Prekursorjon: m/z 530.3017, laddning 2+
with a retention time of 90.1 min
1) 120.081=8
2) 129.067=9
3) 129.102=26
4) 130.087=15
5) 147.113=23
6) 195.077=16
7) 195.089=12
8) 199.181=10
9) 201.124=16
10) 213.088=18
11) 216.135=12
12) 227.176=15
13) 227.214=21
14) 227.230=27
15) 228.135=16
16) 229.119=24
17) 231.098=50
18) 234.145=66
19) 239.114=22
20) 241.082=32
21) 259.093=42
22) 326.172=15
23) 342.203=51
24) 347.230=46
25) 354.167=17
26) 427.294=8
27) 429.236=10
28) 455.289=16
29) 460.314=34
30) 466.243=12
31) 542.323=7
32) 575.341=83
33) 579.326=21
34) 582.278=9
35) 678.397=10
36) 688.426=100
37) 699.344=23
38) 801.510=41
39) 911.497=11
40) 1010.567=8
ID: EEILDILSK (confident, 99%)
Modified residues: none
Formula: C47H82N10O17
Calculated monoisotopic mass: 1058.5859 Da
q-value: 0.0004
Residues whose order the peaks leave open: none
Peak identities: y6 688.426 | y5 575.341 | y2 234.145 | ILD internal 342.203 | a2 231.098 | y3 347.230 | b2 259.093 | y7 801.510 | y4 460.314 | b2-H2O 241.082 | y1-H2O 129.102 | LD internal 229.119 | y1 147.113 | b3-H2O 354.167 | ILDI internal 455.289 | LS internal 201.124 | y1-NH3 130.087 | IL internal 227.176 | y2-H2O 216.135 | IL-CO internal 199.181 | DILS internal 429.236 | b5-H2O 582.278

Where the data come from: Sample species: Danio rerio. Digestion: trypsin. Acquired with HCD fragmentation.